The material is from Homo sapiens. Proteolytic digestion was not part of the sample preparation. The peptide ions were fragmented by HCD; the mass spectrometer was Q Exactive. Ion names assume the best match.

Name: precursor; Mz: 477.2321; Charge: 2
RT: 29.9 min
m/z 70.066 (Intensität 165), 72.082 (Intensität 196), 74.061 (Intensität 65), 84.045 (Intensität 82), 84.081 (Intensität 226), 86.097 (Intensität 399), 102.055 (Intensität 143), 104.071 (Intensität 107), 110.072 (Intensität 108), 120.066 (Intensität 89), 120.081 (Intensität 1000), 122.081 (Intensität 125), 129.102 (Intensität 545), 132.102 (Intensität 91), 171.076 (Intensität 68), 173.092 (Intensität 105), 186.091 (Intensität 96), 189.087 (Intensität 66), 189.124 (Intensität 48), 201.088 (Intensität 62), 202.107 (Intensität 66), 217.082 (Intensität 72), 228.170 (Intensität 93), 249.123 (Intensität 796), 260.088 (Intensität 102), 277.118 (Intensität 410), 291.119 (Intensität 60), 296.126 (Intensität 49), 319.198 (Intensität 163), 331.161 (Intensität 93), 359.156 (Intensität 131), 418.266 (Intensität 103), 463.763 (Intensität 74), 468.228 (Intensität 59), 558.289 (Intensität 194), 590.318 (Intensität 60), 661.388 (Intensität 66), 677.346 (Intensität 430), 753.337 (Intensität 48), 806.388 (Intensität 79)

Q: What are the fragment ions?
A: 120.066 y1+; 319.198 y3+; 418.266 y4+; 590.318 y6+; 677.346 y7+; 806.388 y8+; 277.118 b2+; 102.055 y1-H2O+; 173.092 y2-H2O+; 249.123 a2+; 468.228 precursor-H2O++; 189.087 internal ES-CO; 217.082 internal ES; 228.170 internal VK; 260.088 internal SGD; 359.156 internal SGDV; 72.082 imm. V; 74.061 imm. T; 84.045 imm. E-H2O; 84.081 imm. K-NH3; 120.081 imm. F

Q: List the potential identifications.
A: FESGDVKAT, 99%

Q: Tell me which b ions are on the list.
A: b2.

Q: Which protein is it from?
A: COMM domain-containing protein 4 (COMMD4, Q9H0A8), residues 60 to 68.

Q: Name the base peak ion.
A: Assignment for m/z 120.081: imm. F, i.e. the immonium ion of phenylalanine.

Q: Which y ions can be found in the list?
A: y1, y3, y4, y6, y7 and y8.